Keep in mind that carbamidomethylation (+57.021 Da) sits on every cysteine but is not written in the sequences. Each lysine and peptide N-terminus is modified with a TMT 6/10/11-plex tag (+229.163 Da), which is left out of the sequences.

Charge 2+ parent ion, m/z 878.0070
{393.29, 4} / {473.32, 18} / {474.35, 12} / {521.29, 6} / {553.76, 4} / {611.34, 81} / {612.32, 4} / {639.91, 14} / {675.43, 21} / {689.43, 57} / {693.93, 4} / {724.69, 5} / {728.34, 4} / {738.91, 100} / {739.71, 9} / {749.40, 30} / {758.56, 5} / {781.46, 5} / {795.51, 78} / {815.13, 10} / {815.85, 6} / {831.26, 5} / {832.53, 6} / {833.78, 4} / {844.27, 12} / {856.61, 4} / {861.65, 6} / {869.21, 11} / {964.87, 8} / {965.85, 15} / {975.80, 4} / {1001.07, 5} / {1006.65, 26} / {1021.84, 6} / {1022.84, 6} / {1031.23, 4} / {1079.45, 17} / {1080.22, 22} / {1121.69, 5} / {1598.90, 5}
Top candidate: YQLDKDGVVLF
Conf.: high, 99%
Modified residues: only the fixed ones
Molecular formula: C77[13C]8H133N15[15N]2O22
Monoisotopic mass: 1754.0020 Da
Share of listed intensity explained: 64%
Bonds covered: 9 of 10
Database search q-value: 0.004
Residues whose order the peaks leave open: K5-D6
Fragment matches:
* 393.29 = b_1
* 521.29 = b_2
* 611.34 = b_6^2+
* 639.91 = b_7^2+
* 689.43 = b_8^2+
* 738.91 = b_9^2+
* 749.40 = b_4
* 795.51 = b_10^2+
* 869.21 = precursor-18^2+
* 1006.65 = y_7
* 1121.69 = y_8

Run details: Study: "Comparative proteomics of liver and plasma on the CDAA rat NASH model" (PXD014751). The sample was obtained from Rattus norvegicus. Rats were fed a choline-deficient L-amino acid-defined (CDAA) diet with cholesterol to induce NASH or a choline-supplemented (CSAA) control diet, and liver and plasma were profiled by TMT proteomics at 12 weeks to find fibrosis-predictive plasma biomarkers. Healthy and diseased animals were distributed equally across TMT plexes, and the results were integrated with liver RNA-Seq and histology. Conditions of this sample: strain: Han Wistar (RjHan:WI); time: 12 weeks on diet; diet: CDAA and CSAA animals mixed in one TMT plex. enzyme=trypsin. Spectra were recorded on Orbitrap Fusion Lumos using CID fragmentation. Low-resolution MS/MS; allow 0.5 m/z on fragment masses.